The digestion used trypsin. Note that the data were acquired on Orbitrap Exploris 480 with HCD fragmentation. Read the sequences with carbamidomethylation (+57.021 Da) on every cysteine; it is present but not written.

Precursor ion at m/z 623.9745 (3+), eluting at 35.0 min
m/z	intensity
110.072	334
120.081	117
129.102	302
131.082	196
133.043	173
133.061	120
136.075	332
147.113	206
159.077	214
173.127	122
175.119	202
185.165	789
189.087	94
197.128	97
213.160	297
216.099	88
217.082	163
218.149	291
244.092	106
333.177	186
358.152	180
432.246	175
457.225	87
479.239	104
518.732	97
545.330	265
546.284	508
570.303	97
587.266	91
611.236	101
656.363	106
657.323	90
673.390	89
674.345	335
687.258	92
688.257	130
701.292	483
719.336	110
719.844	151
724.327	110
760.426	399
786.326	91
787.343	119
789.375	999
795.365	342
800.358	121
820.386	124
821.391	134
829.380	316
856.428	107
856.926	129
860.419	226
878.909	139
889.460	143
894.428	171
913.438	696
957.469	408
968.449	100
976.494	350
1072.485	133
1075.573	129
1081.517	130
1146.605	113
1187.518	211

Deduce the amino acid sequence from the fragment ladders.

For precursor m/z 623.9745 and charge 3+: neutral mass 1868.902 Da.

Start at 19.018 (water plus a proton) and follow the y series from the C-terminus:
y1 147.113: +128.095 = K
y2 218.149: +71.036 = A
y3 333.177: +115.028 = D
y4 432.246: +99.069 = V
y5 545.330: +113.084 = L/I
y6 673.390: +128.060 = Q
y7 760.426: +87.036 = S
y8 889.460: +129.034 = E
y9 976.494: +87.034 = S
y10 1075.573: +99.079 = V
y11 1146.605: +71.032 = A
Last y -> MH+ (whole peptide): 723.30 = a gap (residues unknown)

b ladder (N-terminus first), start = proton (1.007):
b2 159.077: +158.070 = tentatively A + S, or G + T, order unknown
b? 611.236: +452.159 = a gap (residues unknown)
b? 724.327: +113.091 = L/I
b? 795.365: +71.038 = A
b? 894.428: +99.063 = V

What the steps support is (158.070 Da)(452.159 Da)LAVSESQLVDAK; they leave the rest open. L is written for L/I.

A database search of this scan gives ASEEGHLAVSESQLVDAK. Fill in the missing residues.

158.070 = AS (calculated 158.069)
452.159 = EEGH (calculated 452.166)
Whole peptide: calculated 1868.912 Da, measured 1868.902.

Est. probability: 90%
Labelled peaks: 760.426 y7; 976.494 y9; 795.365 b8; 110.072 Imm-H; 129.102 y1-H2O; 218.149 y2; 545.330 y5; 159.077 b2; 147.113 y1; 131.082 a2; 333.177 y3; 432.246 y4; 894.428 b9; 719.844 b14^2; 889.460 y8; 856.926 y16^2 13C; 1075.573 y10; 1146.605 y11; 724.327 b7; 856.428 y16^2; 656.363 y6-NH3; 611.236 b6; 673.390 y6